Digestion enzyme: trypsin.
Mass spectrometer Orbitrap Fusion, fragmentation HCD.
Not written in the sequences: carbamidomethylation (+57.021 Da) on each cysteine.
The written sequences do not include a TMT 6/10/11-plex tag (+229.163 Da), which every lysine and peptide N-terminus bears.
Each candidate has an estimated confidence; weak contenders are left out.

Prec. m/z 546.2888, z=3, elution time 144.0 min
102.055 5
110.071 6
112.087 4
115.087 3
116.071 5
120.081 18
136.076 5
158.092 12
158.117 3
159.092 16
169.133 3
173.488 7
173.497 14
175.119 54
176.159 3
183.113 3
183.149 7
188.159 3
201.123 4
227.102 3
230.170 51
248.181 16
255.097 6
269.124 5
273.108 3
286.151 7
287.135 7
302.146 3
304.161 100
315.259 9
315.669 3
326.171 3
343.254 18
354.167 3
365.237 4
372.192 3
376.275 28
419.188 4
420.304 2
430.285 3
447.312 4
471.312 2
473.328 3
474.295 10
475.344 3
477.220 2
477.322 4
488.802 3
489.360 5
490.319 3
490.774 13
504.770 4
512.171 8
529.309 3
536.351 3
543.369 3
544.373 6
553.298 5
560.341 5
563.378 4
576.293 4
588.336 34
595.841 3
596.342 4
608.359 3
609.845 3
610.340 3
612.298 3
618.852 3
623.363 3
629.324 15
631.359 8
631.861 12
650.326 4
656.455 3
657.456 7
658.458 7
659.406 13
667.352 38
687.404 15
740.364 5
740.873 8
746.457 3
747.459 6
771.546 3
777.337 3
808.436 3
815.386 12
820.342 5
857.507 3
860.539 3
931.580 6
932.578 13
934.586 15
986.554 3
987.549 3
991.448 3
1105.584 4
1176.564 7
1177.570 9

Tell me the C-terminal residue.
R, that is, arginine.

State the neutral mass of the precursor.
From (m/z − 1.00728) × 3 we get 1635.845 Da.

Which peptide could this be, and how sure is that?
FM[+15.9949]ELLEPLN[+0.9840]ER (probable, 90%)

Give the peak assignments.
175.119 y(1), 304.161 y(2), 419.188 y(3), 629.324 y(5), 1105.584 b(7), 158.092 y(1)-NH3, 286.151 y(2)-H2O, 287.135 y(2)-NH3, 612.298 y(5)-NH3, 740.364 y(6)-H2O, 326.171 int. PLN[+0.9840], 102.055 immonium E, 112.087 immonium R-NH3, 120.081 immonium F, 230.170 intact tag

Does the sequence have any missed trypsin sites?
None.

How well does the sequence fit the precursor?
Since the calculated m/z is 546.2866, the error works out to +3.9 ppm.

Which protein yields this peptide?
Spectrin beta chain (A0A480YNX2), residues 1476 to 1486 (other genes whose proteins hold it: 11).

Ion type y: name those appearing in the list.
y1, y2, y3 and y5.